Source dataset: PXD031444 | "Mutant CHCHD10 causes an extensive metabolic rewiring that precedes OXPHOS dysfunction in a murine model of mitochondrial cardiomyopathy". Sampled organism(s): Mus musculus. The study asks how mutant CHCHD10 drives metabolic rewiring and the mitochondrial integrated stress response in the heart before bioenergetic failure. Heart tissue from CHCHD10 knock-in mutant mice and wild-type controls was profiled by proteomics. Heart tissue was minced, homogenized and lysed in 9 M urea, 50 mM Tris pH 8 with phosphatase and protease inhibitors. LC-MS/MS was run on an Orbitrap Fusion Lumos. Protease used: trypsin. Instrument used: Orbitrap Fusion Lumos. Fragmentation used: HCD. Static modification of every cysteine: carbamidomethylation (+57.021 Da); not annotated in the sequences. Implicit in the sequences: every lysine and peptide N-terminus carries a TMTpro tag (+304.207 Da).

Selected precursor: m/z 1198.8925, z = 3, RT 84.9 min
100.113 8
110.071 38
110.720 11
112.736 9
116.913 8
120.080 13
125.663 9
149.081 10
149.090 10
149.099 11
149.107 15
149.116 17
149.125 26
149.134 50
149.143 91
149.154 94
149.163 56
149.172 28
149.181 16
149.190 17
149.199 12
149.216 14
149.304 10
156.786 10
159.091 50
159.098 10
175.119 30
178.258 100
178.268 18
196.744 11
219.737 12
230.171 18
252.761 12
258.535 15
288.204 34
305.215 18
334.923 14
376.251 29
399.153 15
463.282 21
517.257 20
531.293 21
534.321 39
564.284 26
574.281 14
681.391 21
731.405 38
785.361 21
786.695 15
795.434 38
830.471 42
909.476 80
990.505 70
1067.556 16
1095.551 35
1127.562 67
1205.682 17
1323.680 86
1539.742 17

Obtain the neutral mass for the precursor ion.
Neutral mass: 3593.656 Da; formula: (m/z − 1.00728) × 3.

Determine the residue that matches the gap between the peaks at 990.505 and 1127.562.
A difference of 137.057 is observed; it matches histidine (H), residue mass 137.059.

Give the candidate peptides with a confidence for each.
ASAFNNWCENAEEDLSEPVHCVSLNEIR
Probability: 99%

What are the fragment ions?
y(1) +R 175.119, y(2) +I 288.204, y(4) +NE 531.293, y(6) +SL 731.405, y(7) +V 830.471, y(8) +C 990.505, y(9) +H 1127.562, y(9)++ 564.284, y(11) +PV 1323.680, b(1) +A 376.251, b(2) +S 463.282, b(3) +A 534.321, b(4) +F 681.391, b(5) +N 795.434, b(6) +N 909.476, b(7) +W 1095.551, a(7) 1067.556, immonium H 110.071, immonium F 120.080, immonium W 159.091, whole tag 305.215

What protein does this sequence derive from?
Spectrin alpha chain, erythrocytic 1 (Spta1, P08032), residues 2048 to 2075.